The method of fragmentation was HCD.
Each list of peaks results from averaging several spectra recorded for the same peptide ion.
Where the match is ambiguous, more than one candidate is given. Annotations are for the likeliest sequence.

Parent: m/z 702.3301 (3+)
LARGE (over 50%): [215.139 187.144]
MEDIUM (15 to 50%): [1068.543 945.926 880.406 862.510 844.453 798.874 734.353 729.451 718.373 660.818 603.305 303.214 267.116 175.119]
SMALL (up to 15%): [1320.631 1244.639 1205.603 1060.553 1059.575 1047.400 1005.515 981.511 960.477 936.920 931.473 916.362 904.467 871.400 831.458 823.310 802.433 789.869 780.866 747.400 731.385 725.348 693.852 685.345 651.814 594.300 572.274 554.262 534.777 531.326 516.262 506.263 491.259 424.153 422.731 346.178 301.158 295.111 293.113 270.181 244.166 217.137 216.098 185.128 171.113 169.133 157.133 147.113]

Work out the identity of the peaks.
175.119 → y1
187.144 → a2
215.139 → b2
267.116 → internal-MY-CO
293.113 → internal-YE
295.111 → internal-MY
303.214 → y2
346.178 → b3
422.731 → y7++
424.153 → internal-MYE
491.259 → y8++
531.326 → y4
534.777 → y9++
594.300 → y10-H2O++
603.305 → y10++
651.814 → y11-H2O++
660.818 → y11++
725.348 → y12-H2O++
734.353 → y12++
747.400 → y6
789.869 → y13-H2O++
798.874 → y13++
844.453 → y7
871.400 → y14-H2O++
880.406 → y14++
936.920 → y15-H2O++
945.926 → y15++
981.511 → y8
1068.543 → y9
1205.603 → y10
1320.631 → y11

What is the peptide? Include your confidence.
- TLMYEFN(deam)HSHPSEVEKR: 99%

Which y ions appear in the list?
y1, y2, y4, y6, y7, y8, y9, y10, y11, y12, y13, y14 and y15.